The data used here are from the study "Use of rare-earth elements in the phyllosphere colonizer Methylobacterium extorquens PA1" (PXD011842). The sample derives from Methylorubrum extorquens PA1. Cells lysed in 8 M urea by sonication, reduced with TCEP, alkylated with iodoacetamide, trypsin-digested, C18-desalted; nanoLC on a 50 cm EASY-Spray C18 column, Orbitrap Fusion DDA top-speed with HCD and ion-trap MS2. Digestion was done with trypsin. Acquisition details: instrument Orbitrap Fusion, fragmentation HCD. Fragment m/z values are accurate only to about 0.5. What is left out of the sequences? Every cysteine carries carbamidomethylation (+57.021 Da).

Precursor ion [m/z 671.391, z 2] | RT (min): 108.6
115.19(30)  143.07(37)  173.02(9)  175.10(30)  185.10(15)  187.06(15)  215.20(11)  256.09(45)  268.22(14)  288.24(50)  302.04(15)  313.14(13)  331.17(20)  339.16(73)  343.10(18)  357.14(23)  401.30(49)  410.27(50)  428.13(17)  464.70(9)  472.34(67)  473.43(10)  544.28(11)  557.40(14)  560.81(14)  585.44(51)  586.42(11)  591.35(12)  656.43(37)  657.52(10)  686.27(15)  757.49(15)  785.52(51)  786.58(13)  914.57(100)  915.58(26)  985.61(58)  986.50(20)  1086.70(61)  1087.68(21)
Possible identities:
- (+43.01)-VITAEEAIALIR [90%]
Modified residues: carbamylation on the N-terminus; Monoisotopic mass: 1340.7664 Da; Matched intensity: 87%; Bond coverage: 11 of 11; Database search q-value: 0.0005; Order not shown by the fragments: none
Matched peaks: a1 = 115.19, b1 = 143.07, y1 = 175.10, b2 = 256.09, y2 = 288.24, b3-H2O = 339.16, b3 = 357.14, y3 = 401.30, b4-H2O = 410.27, b4 = 428.13, y4 = 472.34, y4 iso1 = 473.43, y10 2+ = 544.28, b5 = 557.40, y5 = 585.44, y5 iso1 = 586.42, y11-H2O 2+ = 591.35, y6 = 656.43, y6 iso1 = 657.52, b6 = 686.27, b7 = 757.49, y7 = 785.52, y7 iso1 = 786.58, y8 = 914.57, y8 iso1 = 915.58, y9 = 985.61, y9 iso1 = 986.50, y10 = 1086.70, y10 iso1 = 1087.68